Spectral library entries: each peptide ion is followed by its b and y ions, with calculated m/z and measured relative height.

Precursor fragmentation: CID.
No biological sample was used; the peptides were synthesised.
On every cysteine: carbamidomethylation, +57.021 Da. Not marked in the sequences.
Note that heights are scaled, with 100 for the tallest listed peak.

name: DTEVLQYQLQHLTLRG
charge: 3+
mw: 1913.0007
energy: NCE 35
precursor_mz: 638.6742
mass_to_charge: [217.0819, 232.1404, 280.1818, 345.2245, 346.1245, 348.7112, 412.7405, 445.1929, 446.2722, 469.2825, 533.3118, 558.2770, 559.3562, 614.8435, 678.8727, 686.3356, 696.4152, 734.8752, 735.4148, 784.9490, 785.3990, 824.4737, 849.3989, 849.4703, 899.9941, 919.9916, 937.5578, 977.4575, 1065.6163, 1090.5415, 1218.6001, 1228.6797, 1355.6591, 1468.7430]
RelativeIntensity: [3, 1, 1, 2, 8, 5, 3, 12, 4, 12, 9, 10, 5, 21, 45, 4, 1, 2, 100, 46, 46, 1, 64, 64, 1, 1, 1, 2, 1, 1, 1, 1, 1, 1]
label: ["b2", "y2", "y5++", "y3", "b3", "y6++", "y7++", "b4", "y4", "y8++", "y9++", "b5", "y5", "y10++", "y11++", "b6", "y6", "b12++", "y12++", "y13++", "b13++", "y7", "b7", "y14++", "y15++", "b15++", "y8", "b8", "y9", "b9", "b10", "y10", "b11", "b12"]

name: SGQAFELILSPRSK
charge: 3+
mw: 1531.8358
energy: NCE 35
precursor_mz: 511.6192
mass_to_charge: [145.0608, 147.1128, 234.1448, 244.1530, 273.1194, 287.6690, 344.1565, 344.2110, 390.2459, 400.7531, 487.2987, 491.2249, 521.8164, 574.3307, 595.3506, 620.2675, 630.8691, 650.3564, 687.4148, 694.8984, 723.4092, 733.3515, 800.4988, 846.4356, 913.5829, 959.5197, 1042.6255, 1046.5516, 1260.7311]
RelativeIntensity: [1, 1, 1, 1, 7, 4, 10, 10, 1, 4, 12, 5, 9, 7, 39, 1, 100, 1, 11, 70, 21, 1, 1, 1, 1, 1, 1, 1, 1]
label: ["b2", "y1", "y2", "y4++", "b3", "y5++", "b4", "y6++", "y3", "y7++", "y4", "b5", "y9++", "y5", "y10++", "b6", "y11++", "b12++", "y6", "y12++", "y13++", "b7", "y7", "b8", "y8", "b9", "y9", "b10", "y11"]

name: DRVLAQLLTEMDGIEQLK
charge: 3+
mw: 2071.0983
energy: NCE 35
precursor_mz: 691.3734
mass_to_charge: [259.1526, 260.1969, 272.1353, 278.1661, 342.1954, 344.2054, 371.2037, 388.2554, 398.7374, 455.2794, 467.2391, 484.2878, 505.8033, 517.2980, 531.7604, 555.3250, 570.3246, 582.2842, 630.3821, 635.8448, 683.3835, 687.4036, 693.3583, 695.3683, 721.8690, 759.3976, 778.4111, 794.9162, 796.4676, 802.4305, 842.9324, 851.4582, 900.9924, 906.9617, 909.5516, 933.4710, 963.5037, 1010.5993, 1062.5135, 1139.6418, 1163.5613, 1270.6824, 1276.6454, 1385.7094, 1389.7294, 1442.7308, 1555.8148, 1684.8574]
RelativeIntensity: [1, 9, 1, 1, 2, 1, 9, 18, 7, 18, 3, 6, 17, 48, 4, 8, 27, 14, 13, 23, 19, 1, 1, 1, 26, 3, 60, 3, 21, 40, 27, 5, 3, 52, 23, 28, 100, 6, 7, 7, 13, 1, 1, 1, 1, 1, 1, 1]
label: ["y4++", "y2", "b2", "b5++", "b6++", "y6++", "b3", "y3", "b7++", "b8++", "y8++", "b4", "b9++", "y4", "y9++", "b5", "b10++", "y10++", "y5", "b11++", "b6", "y6", "b12++", "y12++", "b13++", "y13++", "b14++", "y14++", "b7", "y7", "b15++", "y15++", "y16++", "b16++", "b8", "y8", "b17++", "b9", "y9", "b10", "y10", "b11", "y11", "b12", "y12", "b13", "b14", "b15"]

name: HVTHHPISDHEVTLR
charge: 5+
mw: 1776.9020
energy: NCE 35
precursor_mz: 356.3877
mass_to_charge: [144.6051, 159.0853, 175.1190, 195.1290, 204.7715, 237.1225, 237.1346, 238.1242, 244.6632, 252.1451, 274.8172, 288.2030, 290.4874, 303.8279, 306.6537, 309.1845, 319.4980, 338.1823, 357.1927, 377.7140, 387.8564, 389.5436, 411.7221, 435.2274, 435.2299, 455.2381, 463.8935, 475.2412, 478.7434, 480.9163, 488.3191, 497.5760, 512.7516, 514.5988, 535.2707, 535.2855, 581.2811, 583.8118, 612.3001, 617.3617, 645.8024, 652.3413, 695.3365, 709.3528, 754.4206, 771.3946, 802.4024, 869.4476]
RelativeIntensity: [1, 1, 7, 2, 1, 3, 3, 1, 1, 1, 3, 11, 1, 2, 34, 1, 4, 6, 1, 7, 20, 100, 4, 5, 5, 6, 4, 15, 67, 4, 11, 3, 15, 1, 3, 3, 3, 2, 2, 3, 1, 1, 1, 1, 1, 1, 1, 1]
label: ["y2++", "b4+++", "y1", "y3++", "b5+++", "b6+++", "b2", "b4++", "y4++", "y6+++", "b7+++", "y2", "y7+++", "b8+++", "b5++", "y5++", "y8+++", "b3", "y9+++", "y6++", "b10+++", "y10+++", "b7++", "y7++", "y11+++", "b8++", "b12+++", "b4", "y8++", "y12+++", "y4", "b13+++", "b9++", "y13+++", "b14+++", "y9++", "b10++", "y10++", "b5", "y5", "b11++", "y11++", "b12++", "b6", "y6", "y13++", "b14++", "y7"]

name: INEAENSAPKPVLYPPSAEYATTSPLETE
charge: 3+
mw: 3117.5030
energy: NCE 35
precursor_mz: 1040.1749
mass_to_charge: [357.1768, 378.1507, 428.2140, 491.2348, 557.2566, 576.2882, 588.2875, 625.8224, 671.2995, 675.3196, 682.3644, 758.3315, 763.8961, 776.3672, 812.4225, 829.3687, 877.4149, 904.4649, 939.9835, 948.4520, 1004.5048, 1054.5164, 1086.0364, 1097.0518, 1111.5154, 1121.5549, 1151.5691, 1172.0789, 1181.0967, 1240.5580, 1250.6376, 1281.6342, 1311.5951, 1346.1554, 1363.7216, 1381.6740, 1398.6271, 1435.7084, 1446.1953, 1495.6798, 1526.7849, 1592.7327, 1755.7959, 1807.9225, 1868.8800]
RelativeIntensity: [1, 1, 1, 1, 4, 1, 13, 4, 3, 14, 9, 6, 76, 4, 14, 13, 11, 3, 3, 5, 17, 2, 4, 1, 5, 10, 1, 5, 6, 3, 4, 4, 3, 3, 4, 2, 1, 15, 3, 4, 15, 100, 11, 1, 4]
label: ["b3", "y3", "b4", "y4", "b5", "b11++", "y5", "b12++", "b6", "y6", "b13++", "b7", "b14++", "y7", "b15++", "b8", "y8", "b17++", "b18++", "y9", "b19++", "b10", "b20++", "y20++", "y10", "b21++", "b11", "b22++", "y22++", "y11", "b12", "y24++", "y12", "y25++", "b13", "y26++", "y13", "b27++", "y27++", "y14", "b14", "y15", "y16", "b17", "y17"]

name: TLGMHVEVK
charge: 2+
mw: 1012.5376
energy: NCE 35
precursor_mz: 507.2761
mass_to_charge: [147.1128, 215.1390, 246.1812, 272.1605, 306.1792, 320.1678, 371.6995, 375.2238, 400.2102, 403.2010, 434.2233, 456.7522, 474.2922, 540.2599, 611.3511, 639.3283, 742.3916, 768.3709, 799.4131, 867.4393, 912.4971]
RelativeIntensity: [2, 14, 29, 9, 3, 1, 1, 5, 46, 2, 1, 14, 8, 5, 18, 6, 6, 50, 100, 14, 1]
label: ["y1", "b2", "y2", "b3", "y5++", "b6++", "y6++", "y3", "y7++", "b4", "b8++", "y8++", "y4", "b5", "y5", "b6", "y6", "b7", "y7", "b8", "y8"]

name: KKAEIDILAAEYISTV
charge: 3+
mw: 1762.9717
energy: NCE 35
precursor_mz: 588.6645
mass_to_charge: [219.1339, 229.1421, 257.1972, 306.1660, 328.2343, 343.1976, 399.7396, 419.2500, 456.2816, 457.2769, 491.8002, 527.3188, 570.3610, 582.3134, 591.8401, 673.3718, 685.3879, 711.3560, 729.9138, 773.4298, 782.3931, 798.4720, 818.4456, 823.9536, 853.4302, 911.5560, 966.5142, 982.5931, 1053.6302, 1079.5983, 1194.6252, 1307.7094, 1345.7362, 1646.9000]
RelativeIntensity: [5, 1, 1, 4, 1, 2, 6, 1, 15, 9, 29, 16, 23, 1, 1, 11, 2, 4, 45, 38, 7, 3, 4, 100, 4, 2, 1, 1, 1, 1, 1, 1, 1, 1]
label: ["y2", "b4++", "b2", "y3", "b3", "b6++", "b7++", "y4", "b8++", "b4", "b9++", "b10++", "b5", "y5", "b11++", "b12++", "b6", "y6", "b13++", "b14++", "y7", "b7", "y15++", "b15++", "y8", "b8", "y9", "b9", "b10", "y10", "y11", "y12", "b12", "b15"]

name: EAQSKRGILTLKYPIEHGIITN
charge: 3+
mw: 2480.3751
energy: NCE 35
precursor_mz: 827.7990
mass_to_charge: [234.1084, 329.1456, 347.1925, 379.2012, 392.2034, 416.1776, 435.7432, 460.2766, 492.2853, 497.2718, 517.2980, 542.8091, 544.2725, 578.8035, 599.3511, 642.8510, 654.3569, 663.3986, 699.3930, 700.3737, 744.9303, 749.9169, 757.3951, 793.4567, 806.4589, 849.9987, 870.4792, 891.5117, 896.4836, 914.5200, 969.5622, 983.0494, 983.5632, 993.5364, 1011.5602, 1033.6096, 1068.1022, 1124.6443, 1156.5997, 1175.1681, 1197.6949, 1284.6947, 1325.7899, 1397.7787, 1488.8533, 1498.8264]
RelativeIntensity: [1, 1, 4, 1, 1, 1, 1, 1, 3, 1, 1, 3, 3, 3, 15, 2, 21, 77, 6, 3, 80, 100, 7, 8, 13, 11, 4, 1, 3, 24, 4, 20, 34, 42, 11, 2, 86, 67, 39, 11, 6, 5, 4, 1, 1, 1]
label: ["y2", "b3", "y3", "b7++", "y7++", "b4", "b8++", "y4", "b9++", "y9++", "y5", "b10++", "b5", "y10++", "b11++", "y11++", "y6", "b12++", "y12++", "b6", "b13++", "y13++", "b7", "b14++", "y14++", "b15++", "b8", "y16++", "y8", "b16++", "y17++", "b17++", "b9", "y9", "b18++", "y18++", "b19++", "b20++", "y10", "b21++", "b11", "y11", "b12", "y12", "b13", "y13"]

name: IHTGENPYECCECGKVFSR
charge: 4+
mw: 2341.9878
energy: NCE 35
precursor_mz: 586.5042
mass_to_charge: [175.1190, 205.1133, 212.7991, 231.8063, 251.1503, 254.6475, 262.1510, 269.6346, 285.1498, 326.6561, 328.1640, 347.2057, 352.1979, 375.1825, 381.5076, 409.2194, 427.2211, 434.8511, 456.7141, 477.8653, 491.7424, 508.2878, 521.2354, 532.2197, 538.2620, 564.5707, 571.7577, 601.2507, 602.5850, 612.5764, 636.3828, 645.5992, 651.7730, 652.3049, 681.2661, 693.4042, 694.6220, 698.2889, 716.2943, 743.9752, 745.7874, 749.3577, 825.8027, 854.3134, 903.3738, 912.4210, 918.3609, 967.8951, 982.4775, 1041.4293, 1041.4636, 1046.9297, 1201.4943, 1361.5249]
RelativeIntensity: [1, 1, 1, 1, 1, 1, 1, 1, 1, 1, 1, 1, 1, 10, 1, 2, 2, 7, 13, 5, 3, 2, 18, 1, 3, 37, 7, 3, 2, 1, 2, 1, 62, 62, 1, 1, 1, 3, 100, 1, 1, 2, 1, 1, 1, 3, 1, 1, 1, 1, 1, 1, 1, 1]
label: ["y1", "y3++", "y5+++", "y6+++", "b2", "y4++", "y2", "b5++", "y7+++", "b6++", "y8+++", "y6++", "b3", "b7++", "y9+++", "y3", "y7++", "y10+++", "b8++", "y11+++", "y8++", "y4", "b9++", "y12+++", "b5", "y13+++", "y9++", "b10++", "y14+++", "b15+++", "y5", "y15+++", "y10++", "b6", "b11++", "y6", "b17+++", "y17+++", "y11++", "y18+++", "b12++", "b7", "b13++", "b14++", "y14++", "b8", "b15++", "y15++", "y8", "b17++", "b9", "y17++", "b10", "b11"]

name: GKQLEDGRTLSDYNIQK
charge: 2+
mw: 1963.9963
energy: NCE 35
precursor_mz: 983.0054
mass_to_charge: [275.1714, 314.1823, 388.2554, 427.2664, 442.7329, 502.2984, 541.2798, 556.3090, 593.3148, 647.8411, 665.3617, 671.3359, 705.3546, 728.3574, 780.3887, 789.3813, 826.4179, 845.9234, 867.4207, 884.4584, 890.4472, 909.9527, 954.4947, 985.5061, 1081.5524, 1098.5902, 1185.6222, 1294.6750, 1300.6492, 1409.7019, 1463.7125, 1538.7445, 1577.7554, 1651.8286, 1690.8395, 1818.8981]
RelativeIntensity: [1, 2, 2, 1, 1, 4, 1, 6, 2, 6, 23, 18, 6, 9, 10, 24, 8, 28, 68, 7, 4, 100, 14, 1, 5, 10, 2, 29, 52, 7, 4, 3, 5, 5, 16, 1]
label: ["y2", "b3", "y3", "b4", "b8++", "y4", "y9++", "b5", "b11++", "y11++", "y5", "b6", "y12++", "b7", "y6", "b14++", "y14++", "b15++", "y7", "b8", "y15++", "b16++", "y16++", "b9", "y9", "b10", "b11", "y11", "b12", "y12", "b13", "y13", "b14", "y14", "b15", "b16"]

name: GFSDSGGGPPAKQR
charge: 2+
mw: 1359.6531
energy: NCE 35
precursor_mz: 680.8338
mass_to_charge: [205.0972, 292.1292, 303.1775, 377.2219, 405.7327, 407.1561, 431.2725, 434.2434, 477.7594, 494.1881, 502.3096, 529.7487, 535.2729, 551.2096, 578.7889, 599.3624, 608.2311, 652.3231, 665.2526, 696.4152, 753.4366, 762.3053, 810.4581, 859.3581, 867.4796, 930.3952, 954.5115, 1058.4901, 1069.5385, 1156.5706, 1186.5487]
RelativeIntensity: [2, 2, 9, 4, 7, 2, 13, 14, 100, 3, 6, 1, 17, 2, 56, 15, 3, 6, 7, 53, 26, 1, 24, 1, 32, 5, 16, 5, 7, 6, 7]
label: ["b2", "b3", "y2", "y7++", "y8++", "b4", "y3", "y9++", "y10++", "b5", "y4", "b12++", "y11++", "b6", "y12++", "y5", "b7", "y13++", "b8", "y6", "y7", "b9", "y8", "b10", "y9", "b11", "y10", "b12", "y11", "y12", "b13"]

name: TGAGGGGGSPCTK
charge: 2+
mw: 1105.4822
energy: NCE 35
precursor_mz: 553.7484
mass_to_charge: [230.1135, 287.1350, 401.1779, 439.1953, 458.1994, 474.7138, 503.2245, 505.2439, 515.2208, 592.2759, 602.2529, 649.2974, 706.3188, 763.3403, 820.3618, 859.3363, 877.3832, 948.4203, 960.3840]
RelativeIntensity: [12, 13, 4, 6, 5, 57, 15, 100, 27, 14, 14, 20, 59, 72, 19, 5, 58, 12, 3]
label: ["b3", "b4", "b6", "y10++", "b7", "y11++", "y12++", "y4", "b8", "y5", "b9", "y6", "y7", "y8", "y9", "b11", "y10", "y11", "b12"]

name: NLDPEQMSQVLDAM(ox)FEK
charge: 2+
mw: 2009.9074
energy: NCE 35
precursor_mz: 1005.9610
mass_to_charge: [343.1612, 423.2238, 440.2140, 569.2566, 570.2592, 592.2868, 641.2963, 697.3151, 721.8364, 756.3232, 786.3577, 828.3557, 834.8840, 869.4073, 892.3975, 915.3876, 948.9395, 968.4758, 1043.4463, 1096.5343, 1142.5146, 1183.5664, 1255.5988, 1314.6068, 1370.6256, 1441.6627, 1442.6654, 1571.7080, 1588.6981, 1668.7607, 1735.7666, 1783.7877, 1864.8092]
RelativeIntensity: [1, 4, 1, 1, 4, 1, 5, 2, 2, 10, 1, 6, 100, 12, 34, 3, 3, 7, 2, 5, 6, 11, 5, 10, 2, 2, 5, 2, 3, 10, 1, 2, 2]
label: ["b3", "y3", "b4", "b5", "y4", "y10++", "y5", "b6", "y12++", "y6", "y13++", "b7", "y14++", "y7", "y15++", "b8", "y16++", "y8", "b9", "y9", "b10", "y10", "b11", "y11", "b12", "b13", "y12", "y13", "b14", "y14", "b15", "y15", "b16"]

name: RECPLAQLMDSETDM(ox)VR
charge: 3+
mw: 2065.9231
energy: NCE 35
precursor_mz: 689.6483
mass_to_charge: [211.1150, 272.1208, 274.1874, 286.1510, 319.1523, 328.6629, 364.1814, 421.2228, 427.1896, 428.2107, 446.1816, 484.7031, 484.7527, 536.2497, 543.2344, 550.2233, 550.2730, 606.7654, 607.7864, 637.2974, 651.3025, 656.3185, 670.7947, 706.3132, 715.8238, 727.3556, 766.3400, 766.3476, 823.8611, 853.3720, 855.4141, 891.3970, 897.3788, 946.9130, 955.9183, 968.3989, 968.4982, 1099.4395, 1099.5387, 1212.5236, 1214.5657, 1340.5820]
RelativeIntensity: [5, 6, 12, 1, 2, 7, 15, 10, 5, 19, 15, 79, 79, 44, 24, 94, 94, 22, 48, 85, 50, 40, 50, 7, 34, 28, 74, 74, 11, 34, 47, 8, 57, 100, 5, 82, 82, 28, 28, 8, 4, 1]
label: ["y3++", "b4++", "y2", "b2", "y5++", "b5++", "b6++", "y3", "y7++", "b7++", "b3", "y8++", "b8++", "y4", "b4", "y9++", "b9++", "y10++", "b10++", "y5", "b11++", "b5", "y11++", "y12++", "b12++", "b6", "y6", "b13++", "b14++", "y7", "b7", "y15++", "b15++", "b16++", "y16++", "y8", "b8", "y9", "b9", "y10", "b10", "y11"]